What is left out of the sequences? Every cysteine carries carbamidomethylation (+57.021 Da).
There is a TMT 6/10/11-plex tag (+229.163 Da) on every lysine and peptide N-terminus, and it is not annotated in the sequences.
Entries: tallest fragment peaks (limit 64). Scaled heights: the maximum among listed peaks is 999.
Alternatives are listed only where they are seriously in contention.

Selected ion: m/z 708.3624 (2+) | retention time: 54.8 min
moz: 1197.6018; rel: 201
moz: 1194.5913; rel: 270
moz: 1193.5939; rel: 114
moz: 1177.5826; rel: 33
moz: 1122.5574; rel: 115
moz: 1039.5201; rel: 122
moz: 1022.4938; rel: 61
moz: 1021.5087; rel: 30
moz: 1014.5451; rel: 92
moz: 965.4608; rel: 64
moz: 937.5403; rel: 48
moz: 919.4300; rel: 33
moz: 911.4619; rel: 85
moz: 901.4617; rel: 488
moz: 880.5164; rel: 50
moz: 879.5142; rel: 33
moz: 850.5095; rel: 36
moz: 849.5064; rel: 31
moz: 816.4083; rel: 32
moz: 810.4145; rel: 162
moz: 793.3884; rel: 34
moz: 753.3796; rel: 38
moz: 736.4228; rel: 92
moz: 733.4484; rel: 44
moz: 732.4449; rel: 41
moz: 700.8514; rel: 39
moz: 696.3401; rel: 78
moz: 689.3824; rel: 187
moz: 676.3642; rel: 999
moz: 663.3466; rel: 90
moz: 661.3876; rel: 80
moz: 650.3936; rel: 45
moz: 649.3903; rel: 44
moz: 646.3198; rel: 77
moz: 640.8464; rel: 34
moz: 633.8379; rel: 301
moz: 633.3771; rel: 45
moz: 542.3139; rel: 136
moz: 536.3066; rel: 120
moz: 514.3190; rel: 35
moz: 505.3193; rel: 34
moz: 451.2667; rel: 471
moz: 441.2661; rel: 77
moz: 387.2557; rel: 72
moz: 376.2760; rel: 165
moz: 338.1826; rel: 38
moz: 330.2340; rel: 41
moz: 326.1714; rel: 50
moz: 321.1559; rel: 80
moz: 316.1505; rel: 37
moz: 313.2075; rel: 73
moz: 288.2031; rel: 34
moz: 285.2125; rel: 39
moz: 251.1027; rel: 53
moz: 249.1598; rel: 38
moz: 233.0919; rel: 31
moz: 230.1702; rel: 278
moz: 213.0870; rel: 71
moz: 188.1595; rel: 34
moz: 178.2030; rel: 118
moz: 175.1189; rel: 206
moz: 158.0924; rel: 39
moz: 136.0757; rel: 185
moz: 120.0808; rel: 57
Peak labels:
120.0808 imm(F)
136.0757 imm(Y)
158.0924 y1-NH3
175.1189 y1
230.1702 cleaved tag
321.1559 y2-NH3
326.1714 internal PDL
338.1826 y2
441.2661 b2-CH4SO
451.2667 y3
542.3139 b3-CH4SO
646.3198 y5-NH3
663.3466 y5
676.3642 prec-CH4SO++
689.3824 b4-CH4SO
753.3796 b4
793.3884 y6-NH3
810.4145 y6
901.4617 b6-CH4SO
911.4619 y7
965.4608 b6
1014.5451 b7-CH4SO
1021.5087 y8-H2O
1022.4938 y8-NH3
1039.5201 y8
Candidates:
#1 M(ox)QTFPDLYR (99%)
Bond coverage: 7 of 8
Measured neutral mass: 1414.710 Da
Order not fixed by the main ion series: P5-D6

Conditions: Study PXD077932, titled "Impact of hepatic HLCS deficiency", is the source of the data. Species sampled: Mus musculus. Conditions of this sample: run type: fraction series; material: liver; genotype: Hlcs floxed; time: 24 h fasted; tmt mix: eGFP-injected control and iCre-injected Hlcs liver knockout; fraction: 13. Proteins were cut into peptides with trypsin. The measurements used Orbitrap Fusion Lumos as the mass spectrometer and HCD for fragmentation.